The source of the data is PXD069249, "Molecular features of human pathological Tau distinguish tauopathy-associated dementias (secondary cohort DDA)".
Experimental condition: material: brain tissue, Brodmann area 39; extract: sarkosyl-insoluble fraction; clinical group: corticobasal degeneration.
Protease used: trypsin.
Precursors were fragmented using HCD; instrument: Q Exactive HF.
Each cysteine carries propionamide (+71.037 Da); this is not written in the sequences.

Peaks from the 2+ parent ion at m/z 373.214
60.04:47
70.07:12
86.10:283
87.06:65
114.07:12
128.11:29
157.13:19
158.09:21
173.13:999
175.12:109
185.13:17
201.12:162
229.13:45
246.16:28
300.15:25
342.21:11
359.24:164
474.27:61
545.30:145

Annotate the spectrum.
ion	m/z
y1	175.12
y2	246.16
y3	359.24
y4	474.27
y5	545.30
b2	201.12
y1-NH3	158.09
y2-NH3	229.13
y3-NH3	342.21
a1	60.04
a2	173.13
int. LA-CO	157.13
int. LA	185.13
int. LAD	300.15
L/I immonium	86.10

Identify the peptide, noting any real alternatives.
SLADIAR
Posterior probability: 99%

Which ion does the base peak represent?
m/z 173.13 corresponds to a2, i.e. the first 2 residues (SL), charge 1+, minus CO.

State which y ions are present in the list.
y1, y2, y3, y4 and y5.

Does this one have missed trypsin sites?
There are none.